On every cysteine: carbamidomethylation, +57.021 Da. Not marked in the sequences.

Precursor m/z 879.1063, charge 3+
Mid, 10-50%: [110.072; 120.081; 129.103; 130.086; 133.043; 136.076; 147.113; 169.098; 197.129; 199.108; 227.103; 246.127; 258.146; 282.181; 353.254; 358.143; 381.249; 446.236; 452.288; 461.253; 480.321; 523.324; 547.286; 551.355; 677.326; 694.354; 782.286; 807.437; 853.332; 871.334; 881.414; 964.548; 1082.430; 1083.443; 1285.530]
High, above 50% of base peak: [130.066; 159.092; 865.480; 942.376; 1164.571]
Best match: VPALVAAGADVLCIDSSDGFSEWQK (90%)
Modifications: only the fixed ones | Chemical formula: C116H179N29O39S | Bond coverage: 11 of 24 | From protein: Inosine-5'-monophosphate dehydrogenase (HMPREF9195_00838, A0AA87TFB7)
Fragment assignments:
| m/z | ion |
|---|---|
| 147.11 | y1 |
| 461.25 | y3 |
| 677.33 | y5 |
| 881.41 | y7 |
| 1285.53 | y11 |
| 197.13 | b2 |
| 381.25 | b4 |
| 480.32 | b5 |
| 551.36 | b6 |
| 865.48 | b10 |
| 964.55 | b11 |
| 129.10 | y1-H2O |
| 130.09 | y1-NH3 |
| 258.15 | y2-NH3 |
| 353.25 | a4 |
| 282.18 | PAL internal |
| 452.29 | PALVA internal |
| 523.32 | PALVAA internal |
| 120.08 | Imm-F |
| 133.04 | Imm-C(cam) |
| 159.09 | Imm-W |

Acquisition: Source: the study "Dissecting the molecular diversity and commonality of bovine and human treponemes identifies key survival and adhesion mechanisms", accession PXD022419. Sample details: material: cell pellet. The peptides come from proteins digested with trypsin. Which instrument? Q Exactive.